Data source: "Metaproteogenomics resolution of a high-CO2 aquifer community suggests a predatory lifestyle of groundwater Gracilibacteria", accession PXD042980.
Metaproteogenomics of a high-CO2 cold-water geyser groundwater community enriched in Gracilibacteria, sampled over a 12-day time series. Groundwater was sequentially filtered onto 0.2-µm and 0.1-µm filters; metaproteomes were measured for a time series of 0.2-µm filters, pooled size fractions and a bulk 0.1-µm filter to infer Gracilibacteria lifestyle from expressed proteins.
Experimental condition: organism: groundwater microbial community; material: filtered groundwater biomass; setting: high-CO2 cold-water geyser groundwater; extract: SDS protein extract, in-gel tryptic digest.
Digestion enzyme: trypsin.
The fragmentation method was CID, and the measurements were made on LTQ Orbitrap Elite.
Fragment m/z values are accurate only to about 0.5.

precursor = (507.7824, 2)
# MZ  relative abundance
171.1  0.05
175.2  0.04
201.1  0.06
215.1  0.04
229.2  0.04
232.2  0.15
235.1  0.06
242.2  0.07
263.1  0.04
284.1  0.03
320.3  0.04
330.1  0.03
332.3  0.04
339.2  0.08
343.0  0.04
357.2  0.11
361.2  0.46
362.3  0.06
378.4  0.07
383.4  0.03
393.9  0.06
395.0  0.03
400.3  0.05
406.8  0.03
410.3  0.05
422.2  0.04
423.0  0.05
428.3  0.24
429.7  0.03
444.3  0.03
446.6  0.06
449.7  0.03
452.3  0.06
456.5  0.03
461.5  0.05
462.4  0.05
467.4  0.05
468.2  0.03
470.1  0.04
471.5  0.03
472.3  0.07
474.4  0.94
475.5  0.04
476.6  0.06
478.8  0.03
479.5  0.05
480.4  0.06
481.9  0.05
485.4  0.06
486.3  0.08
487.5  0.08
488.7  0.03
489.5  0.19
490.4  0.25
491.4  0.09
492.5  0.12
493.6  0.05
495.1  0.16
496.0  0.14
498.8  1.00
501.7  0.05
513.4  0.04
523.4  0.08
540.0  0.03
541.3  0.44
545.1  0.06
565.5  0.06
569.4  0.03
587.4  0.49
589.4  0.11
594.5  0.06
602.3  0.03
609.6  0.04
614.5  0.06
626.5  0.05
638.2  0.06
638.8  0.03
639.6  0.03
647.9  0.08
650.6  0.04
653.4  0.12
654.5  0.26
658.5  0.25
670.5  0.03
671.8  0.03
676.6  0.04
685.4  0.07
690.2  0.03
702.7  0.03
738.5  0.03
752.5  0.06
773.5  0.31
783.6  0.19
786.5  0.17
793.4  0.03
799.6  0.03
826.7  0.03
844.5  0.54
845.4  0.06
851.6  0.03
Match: GIADAIIEGR (very high, 99%)
Modifications: none
Molecular formula: C43H75N13O15
Theoretical neutral mass: 1013.5506 Da
Mass error: -0.3 ppm
Matched intensity: 57%
Bond coverage: 8 of 9
Neutral mass: 1013.550 Da
Residues the ladder does not order: G1-I2
What each peak is: 171.1: b2, 175.2: y1, 232.2: y2, 242.2: b3, 357.2: b4, 361.2: y3, 362.3: y3 13C, 410.3: b5-18, 428.3: b5, 474.4: y4, 475.5: y4 13C, 498.8: prec-18(2+), 523.4: b6-18, 541.3: b6, 569.4: y5-18, 587.4: y5, 654.5: b7, 658.5: y6, 773.5: y7, 783.6: b8, 844.5: y8, 845.4: y8 13C